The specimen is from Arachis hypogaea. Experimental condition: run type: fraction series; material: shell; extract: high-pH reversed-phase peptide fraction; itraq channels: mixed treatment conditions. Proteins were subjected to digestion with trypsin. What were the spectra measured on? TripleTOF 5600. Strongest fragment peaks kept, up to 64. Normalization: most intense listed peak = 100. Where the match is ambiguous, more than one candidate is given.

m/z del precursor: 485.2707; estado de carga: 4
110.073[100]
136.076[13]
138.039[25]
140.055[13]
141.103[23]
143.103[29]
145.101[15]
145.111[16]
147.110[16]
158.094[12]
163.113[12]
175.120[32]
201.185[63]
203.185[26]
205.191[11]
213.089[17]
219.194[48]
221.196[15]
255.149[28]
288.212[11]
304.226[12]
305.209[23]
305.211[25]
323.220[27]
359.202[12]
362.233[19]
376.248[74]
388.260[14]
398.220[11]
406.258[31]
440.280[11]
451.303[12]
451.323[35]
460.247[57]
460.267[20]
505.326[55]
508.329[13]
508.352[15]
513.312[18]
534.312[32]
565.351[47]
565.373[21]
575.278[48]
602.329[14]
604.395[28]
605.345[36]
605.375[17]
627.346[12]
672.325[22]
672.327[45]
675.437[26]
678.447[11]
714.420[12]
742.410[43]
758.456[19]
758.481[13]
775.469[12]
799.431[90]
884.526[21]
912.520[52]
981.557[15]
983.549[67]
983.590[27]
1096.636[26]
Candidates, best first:
1) [+304.2054]-AASAHGLALVAPDTSPR, confident
Precursor error: -5.2 ppm | Residues the ladder does not order: A2-S3, V10-A11, S15-P16
Peak identities:
110.073  imm(H)
158.094  y1-NH3
175.120  y1
255.149  y2-NH3
305.211  intact tag
359.202  y3
376.248  b1
460.247  y4
534.312  b3
575.278  y5
605.345  b4
672.327  y6
714.420  a5
742.410  b5
799.431  b6
884.526  a7
912.520  b7
983.549  b8
1096.636  b9